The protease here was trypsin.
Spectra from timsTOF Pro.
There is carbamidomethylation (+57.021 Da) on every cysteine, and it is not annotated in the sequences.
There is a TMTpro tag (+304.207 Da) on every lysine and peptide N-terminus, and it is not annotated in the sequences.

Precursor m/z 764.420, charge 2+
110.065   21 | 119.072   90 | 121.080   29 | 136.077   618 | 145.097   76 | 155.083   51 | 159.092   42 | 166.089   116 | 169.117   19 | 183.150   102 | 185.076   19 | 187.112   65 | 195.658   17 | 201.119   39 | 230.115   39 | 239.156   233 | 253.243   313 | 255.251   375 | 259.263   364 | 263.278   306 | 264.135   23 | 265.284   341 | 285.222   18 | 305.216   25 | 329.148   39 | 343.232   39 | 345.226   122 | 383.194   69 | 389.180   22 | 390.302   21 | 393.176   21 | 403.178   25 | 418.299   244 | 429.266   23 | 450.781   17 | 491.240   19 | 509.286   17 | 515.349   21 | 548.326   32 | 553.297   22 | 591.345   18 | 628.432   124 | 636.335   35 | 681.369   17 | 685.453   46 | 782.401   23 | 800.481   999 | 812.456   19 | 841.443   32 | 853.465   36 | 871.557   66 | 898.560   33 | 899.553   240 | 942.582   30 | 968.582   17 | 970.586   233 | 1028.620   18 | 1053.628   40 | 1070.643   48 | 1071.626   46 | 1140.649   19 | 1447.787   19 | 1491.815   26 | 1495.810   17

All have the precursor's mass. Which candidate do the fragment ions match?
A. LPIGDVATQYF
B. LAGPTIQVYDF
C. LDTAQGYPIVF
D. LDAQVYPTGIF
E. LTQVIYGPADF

Best fit: A

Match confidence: near certain, 99%
Labelled peaks:
329.148 → y2
418.299 → b1
515.349 → b2
628.432 → b3
685.453 → b4
800.481 → b5
899.553 → b6
970.586 → b7
1071.626 → b8
1053.628 → b8-H2O
390.302 → a1
871.557 → a6
230.115 → internal-TQ
383.194 → internal-PIGD
393.176 → internal-TQY
553.297 → internal-PIGDVA
136.077 → imm(Y)
305.216 → whole tag